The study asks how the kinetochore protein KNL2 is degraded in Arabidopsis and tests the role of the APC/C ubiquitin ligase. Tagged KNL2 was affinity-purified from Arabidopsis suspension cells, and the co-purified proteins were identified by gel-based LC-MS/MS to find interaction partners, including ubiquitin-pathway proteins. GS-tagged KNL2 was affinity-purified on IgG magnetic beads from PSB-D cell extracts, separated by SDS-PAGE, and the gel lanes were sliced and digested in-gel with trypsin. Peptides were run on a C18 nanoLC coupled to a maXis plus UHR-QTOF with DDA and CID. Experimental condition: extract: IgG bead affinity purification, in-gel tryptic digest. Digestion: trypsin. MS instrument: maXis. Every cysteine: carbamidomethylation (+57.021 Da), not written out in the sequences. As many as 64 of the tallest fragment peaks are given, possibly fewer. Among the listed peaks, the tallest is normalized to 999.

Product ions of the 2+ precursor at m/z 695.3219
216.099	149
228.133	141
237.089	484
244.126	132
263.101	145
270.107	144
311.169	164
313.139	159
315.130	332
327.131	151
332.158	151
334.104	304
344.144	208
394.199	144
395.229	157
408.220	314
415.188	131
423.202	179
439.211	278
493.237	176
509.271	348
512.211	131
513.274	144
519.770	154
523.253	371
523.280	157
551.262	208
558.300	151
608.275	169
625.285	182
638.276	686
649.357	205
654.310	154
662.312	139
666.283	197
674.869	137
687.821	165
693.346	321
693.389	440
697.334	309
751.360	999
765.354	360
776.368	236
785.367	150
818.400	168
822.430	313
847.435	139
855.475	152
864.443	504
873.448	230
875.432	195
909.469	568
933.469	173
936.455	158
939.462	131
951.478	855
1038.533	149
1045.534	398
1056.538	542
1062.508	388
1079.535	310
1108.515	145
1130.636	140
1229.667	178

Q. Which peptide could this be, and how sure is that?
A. M[+15.9949]GEFSEAINTFK [99%]

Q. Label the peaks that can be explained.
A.
b3-CH4SO 270.107
b3 334.104
y3 395.229
y4 509.271
y9-H2O^2 519.770
y6 693.389
y7 822.430
y8 909.469
y9-H2O 1038.533
y9 1056.538

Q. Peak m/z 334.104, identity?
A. The peak at m/z 334.104 is the ion b3, which here means the first 3 residues (MGE), charge 1+.